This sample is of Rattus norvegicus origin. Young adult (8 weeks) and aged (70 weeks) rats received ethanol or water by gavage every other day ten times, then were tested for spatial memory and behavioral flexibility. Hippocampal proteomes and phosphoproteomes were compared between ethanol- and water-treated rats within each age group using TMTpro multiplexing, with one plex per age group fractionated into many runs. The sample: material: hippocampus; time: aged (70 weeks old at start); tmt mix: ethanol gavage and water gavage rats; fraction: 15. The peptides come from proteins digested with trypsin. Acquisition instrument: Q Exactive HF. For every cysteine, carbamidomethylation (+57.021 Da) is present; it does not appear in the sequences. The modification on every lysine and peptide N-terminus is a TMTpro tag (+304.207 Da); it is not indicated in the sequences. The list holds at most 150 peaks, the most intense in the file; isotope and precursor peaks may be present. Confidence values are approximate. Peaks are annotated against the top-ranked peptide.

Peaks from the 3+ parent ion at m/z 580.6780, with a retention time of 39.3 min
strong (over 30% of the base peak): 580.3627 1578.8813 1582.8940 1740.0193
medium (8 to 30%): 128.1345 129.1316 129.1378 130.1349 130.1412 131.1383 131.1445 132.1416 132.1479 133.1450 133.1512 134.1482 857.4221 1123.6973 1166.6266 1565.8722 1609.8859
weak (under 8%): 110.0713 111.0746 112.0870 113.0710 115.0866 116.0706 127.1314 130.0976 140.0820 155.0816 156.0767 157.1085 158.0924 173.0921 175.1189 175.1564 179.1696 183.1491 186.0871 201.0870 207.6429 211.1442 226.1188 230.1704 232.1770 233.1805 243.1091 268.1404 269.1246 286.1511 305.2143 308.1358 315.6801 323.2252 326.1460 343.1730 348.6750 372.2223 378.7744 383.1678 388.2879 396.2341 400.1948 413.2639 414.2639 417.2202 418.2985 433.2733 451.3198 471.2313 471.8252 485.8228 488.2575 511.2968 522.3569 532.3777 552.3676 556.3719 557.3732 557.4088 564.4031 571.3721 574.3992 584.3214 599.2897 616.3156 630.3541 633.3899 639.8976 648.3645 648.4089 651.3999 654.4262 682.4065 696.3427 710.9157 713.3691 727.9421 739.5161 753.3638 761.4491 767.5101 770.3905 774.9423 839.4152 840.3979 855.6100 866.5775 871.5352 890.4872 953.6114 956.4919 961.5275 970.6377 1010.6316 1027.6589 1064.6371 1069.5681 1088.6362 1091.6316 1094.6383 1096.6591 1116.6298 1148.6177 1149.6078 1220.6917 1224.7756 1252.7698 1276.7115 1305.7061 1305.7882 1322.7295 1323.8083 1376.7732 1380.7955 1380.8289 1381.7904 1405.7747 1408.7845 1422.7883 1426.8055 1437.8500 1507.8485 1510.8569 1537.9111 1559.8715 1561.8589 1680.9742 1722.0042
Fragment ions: 112.0870 immonium R-NH3, 127.1314 reporter ion, 128.1345 reporter ion, 129.1316 reporter ion, 129.1378 reporter ion, 130.1349 reporter ion, 130.1412 reporter ion, 131.1383 reporter ion, 131.1445 reporter ion, 132.1416 reporter ion, 132.1479 reporter ion, 133.1450 reporter ion, 133.1512 reporter ion, 134.1482 reporter ion, 157.1085 y(1)-H2O, 158.0924 y(1)-NH3, 175.1189 y(1), 186.0871 AGG internal, 243.1091 GGQ internal, 286.1511 y(2)-NH3, 305.2143 tag ion, 343.1730 y(3)-NH3, 348.6750 y(7)-NH3++, 400.1948 y(4)-NH3, 417.2202 y(4), 418.2985 b(1), 471.2313 y(5)-NH3, 485.8228 b(6)++, 488.2575 y(5), 557.3732 b(2)-NH3, 574.3992 b(2), 599.2897 y(6)-NH3, 616.3156 y(6), 654.4262 b(3)-NH3, 682.4065 b(11)-NH3++, 696.3427 y(7)-NH3, 710.9157 b(12)-NH3++, 713.3691 y(7), 753.3638 y(8)-NH3, 767.5101 b(4)-NH3, 770.3905 y(8), 774.9423 b(13)-NH3++, 839.4152 y(9)-H2O, 840.3979 y(9)-NH3, 857.4221 y(9), 866.5775 b(5)-NH3, 953.6114 b(6)-NH3, 956.4919 y(10), 970.6377 b(6), 1010.6316 b(7)-NH3, 1027.6589 b(7), 1069.5681 y(11), 1148.6177 y(12)-H2O, 1149.6078 y(12)-NH3, 1166.6266 y(12), 1224.7756 a(9), 1252.7698 b(9), 1305.7061 y(13)-NH3, 1305.7882 b(10)-H2O, 1322.7295 y(13), 1323.8083 b(10), 1380.8289 b(11), 1437.8500 b(12), 1740.0193 prec
Interpretation: LRPLVSGPQAGGQR, probability 0.99
Formula: C69[13C]7H131N23[15N]2O21 | Theoretical neutral mass: 1739.0127 Da | Error: -0.3 ppm | Backbone bonds with an ion: 13 of 13 | Protein: Lemur tyrosine kinase 3 (Lmtk3, A0ABK0M1V4) | Residues: 110-123 | Organism: Rattus norvegicus | Precursor neutral mass: 1739.012 Da